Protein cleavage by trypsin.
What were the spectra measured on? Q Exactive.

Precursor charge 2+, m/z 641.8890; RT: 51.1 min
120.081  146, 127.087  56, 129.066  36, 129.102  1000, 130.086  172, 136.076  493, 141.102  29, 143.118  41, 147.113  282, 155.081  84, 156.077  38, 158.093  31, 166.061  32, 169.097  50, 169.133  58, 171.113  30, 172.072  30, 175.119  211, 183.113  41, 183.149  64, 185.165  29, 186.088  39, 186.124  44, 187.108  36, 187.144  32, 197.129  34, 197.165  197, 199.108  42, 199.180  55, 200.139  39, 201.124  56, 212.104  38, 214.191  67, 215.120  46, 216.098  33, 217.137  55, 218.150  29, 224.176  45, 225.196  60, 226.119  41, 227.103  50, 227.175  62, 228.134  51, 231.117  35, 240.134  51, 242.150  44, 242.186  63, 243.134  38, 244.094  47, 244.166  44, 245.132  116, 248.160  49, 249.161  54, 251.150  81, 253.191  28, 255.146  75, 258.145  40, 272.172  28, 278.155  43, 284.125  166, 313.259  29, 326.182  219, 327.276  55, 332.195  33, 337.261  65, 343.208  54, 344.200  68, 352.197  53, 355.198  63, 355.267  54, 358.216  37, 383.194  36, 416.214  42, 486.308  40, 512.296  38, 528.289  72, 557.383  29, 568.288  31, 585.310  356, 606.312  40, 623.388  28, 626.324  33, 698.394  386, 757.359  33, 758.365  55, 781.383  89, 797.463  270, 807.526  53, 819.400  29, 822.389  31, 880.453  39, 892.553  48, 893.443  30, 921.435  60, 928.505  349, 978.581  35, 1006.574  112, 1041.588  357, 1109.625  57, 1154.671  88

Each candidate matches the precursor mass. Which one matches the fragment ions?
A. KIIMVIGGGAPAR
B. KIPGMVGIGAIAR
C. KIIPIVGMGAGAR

Candidate A. b and y ions that find a matching peak: 12 for A, 4 for B and 6 for C.

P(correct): 98%
Ions assigned: y1 at 175.12 | y3 at 343.21 | y6 at 528.29 | y7 at 585.31 | y8 at 698.39 | y9 at 797.46 | y10 at 928.51 | y11 at 1041.59 | y12 at 1154.67 | b2 at 242.19 | b3 at 355.27 | b4 at 486.31 | y1-NH3 at 158.09 | y3-NH3 at 326.18 | y7-NH3 at 568.29 | b2-H2O at 224.18 | b3-H2O at 337.26 | a2 at 214.19 | a3 at 327.28 | int(GGG) at 172.07 | int(GGA) at 186.09 | int(GAP) at 226.12 | int(IGG) at 228.13 | int(APA) at 240.13 | int(IMV) at 344.20 | int(IIM) at 358.22